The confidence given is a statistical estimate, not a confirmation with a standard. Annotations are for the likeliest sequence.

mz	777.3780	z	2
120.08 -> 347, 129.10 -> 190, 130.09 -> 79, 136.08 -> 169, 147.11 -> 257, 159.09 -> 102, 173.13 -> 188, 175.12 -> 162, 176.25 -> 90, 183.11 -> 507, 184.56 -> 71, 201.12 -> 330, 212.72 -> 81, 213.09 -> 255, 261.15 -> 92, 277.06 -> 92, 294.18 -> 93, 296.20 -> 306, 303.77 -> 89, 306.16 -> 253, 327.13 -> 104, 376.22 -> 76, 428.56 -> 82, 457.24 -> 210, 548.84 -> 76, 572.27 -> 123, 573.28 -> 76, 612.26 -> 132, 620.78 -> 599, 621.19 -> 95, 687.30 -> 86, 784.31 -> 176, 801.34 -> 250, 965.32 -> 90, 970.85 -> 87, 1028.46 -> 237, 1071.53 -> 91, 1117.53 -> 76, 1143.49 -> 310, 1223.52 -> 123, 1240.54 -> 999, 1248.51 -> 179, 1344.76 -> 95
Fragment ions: y1 +K at 147.11, y2 +F at 294.18, y3 +Y at 457.24, y4 +D at 572.27, y5 +D at 687.30, y6 +N at 801.34, y8 +NL at 1028.46, y9 +D at 1143.49, y10 +P at 1240.54, y10^2 at 620.78, b2 +VT at 201.12, y1-H2O at 129.10, y1-NH3 at 130.09, y6-NH3 at 784.31, y10-NH3 at 1223.52, y10-NH3^2 at 612.26, b2-H2O at 183.11, b3-H2O at 296.20, a2 at 173.13, internal-PD at 213.09, internal-PDN at 327.13, immonium F at 120.08, immonium Y at 136.08
First choice: VTLPDNLNDDYFK, probability 0.99
Monoisotopic mass: 1552.7409 Da; Precursor error: +0.3 ppm; Share of listed intensity explained: 75%; Cleavages seen: 10 of 12; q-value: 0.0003; Stretches of unproven order: V1-T2, N6-L7

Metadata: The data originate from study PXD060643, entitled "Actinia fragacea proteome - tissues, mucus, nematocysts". The sample was sourced from Actinia fragacea. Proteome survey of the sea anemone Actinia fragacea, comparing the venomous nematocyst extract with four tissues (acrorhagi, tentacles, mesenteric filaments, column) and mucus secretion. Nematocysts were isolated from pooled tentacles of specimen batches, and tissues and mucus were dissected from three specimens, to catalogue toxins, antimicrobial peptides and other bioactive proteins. Digestion protease: trypsin. Mass spectrometer used: Q Exactive HF.